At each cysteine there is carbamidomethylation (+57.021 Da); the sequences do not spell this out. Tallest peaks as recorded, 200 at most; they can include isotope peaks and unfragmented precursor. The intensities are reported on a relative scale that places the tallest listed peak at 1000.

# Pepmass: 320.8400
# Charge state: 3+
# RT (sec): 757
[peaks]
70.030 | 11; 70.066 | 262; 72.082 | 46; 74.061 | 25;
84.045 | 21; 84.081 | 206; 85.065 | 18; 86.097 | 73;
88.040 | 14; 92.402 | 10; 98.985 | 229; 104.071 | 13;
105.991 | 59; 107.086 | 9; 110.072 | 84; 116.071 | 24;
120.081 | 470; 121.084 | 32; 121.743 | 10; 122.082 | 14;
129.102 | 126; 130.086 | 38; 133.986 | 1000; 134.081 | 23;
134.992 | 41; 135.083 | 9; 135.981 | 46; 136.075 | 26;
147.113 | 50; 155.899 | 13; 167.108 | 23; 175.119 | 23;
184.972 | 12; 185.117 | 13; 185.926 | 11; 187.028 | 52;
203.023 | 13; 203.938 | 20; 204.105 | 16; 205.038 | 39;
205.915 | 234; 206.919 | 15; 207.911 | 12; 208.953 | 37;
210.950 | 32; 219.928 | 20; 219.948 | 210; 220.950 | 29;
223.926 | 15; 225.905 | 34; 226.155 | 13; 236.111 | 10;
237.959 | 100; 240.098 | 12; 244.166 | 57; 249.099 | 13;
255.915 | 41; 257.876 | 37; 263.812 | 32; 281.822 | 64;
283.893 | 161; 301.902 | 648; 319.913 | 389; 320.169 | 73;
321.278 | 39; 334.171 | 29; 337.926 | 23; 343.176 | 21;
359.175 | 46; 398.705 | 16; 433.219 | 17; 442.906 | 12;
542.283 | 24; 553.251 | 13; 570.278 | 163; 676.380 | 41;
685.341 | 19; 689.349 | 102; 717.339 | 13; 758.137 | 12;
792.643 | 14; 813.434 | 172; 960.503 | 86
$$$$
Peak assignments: 147.113 y1, 74.061 y1²⁺, 244.166 y2, 676.380 y5, 813.434 y6, 570.278 b4, 717.339 b5, 359.175 b5²⁺, 129.102 y1-H2O, 130.086 y1-NH3, 226.155 y2-H2O, 553.251 b4-NH3, 398.705 b6-H2O²⁺, 542.283 a4, 689.349 a5, 960.503 p, 433.219 int(REF), 70.066 imm(P), 84.045 imm(E-H2O), 84.081 imm(K-NH3), 110.072 imm(H), 120.081 imm(F), 121.084 imm(F) isotope
Ranked matches:
1) FHREFPK, 0.98
Chemical formula: C46H65N13O10
Neutral mass: 959.498 Da
Residues the ladder does not order: R3-E4

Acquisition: The enzyme used for digestion was trypsin. Spectrometer: Q Exactive Plus.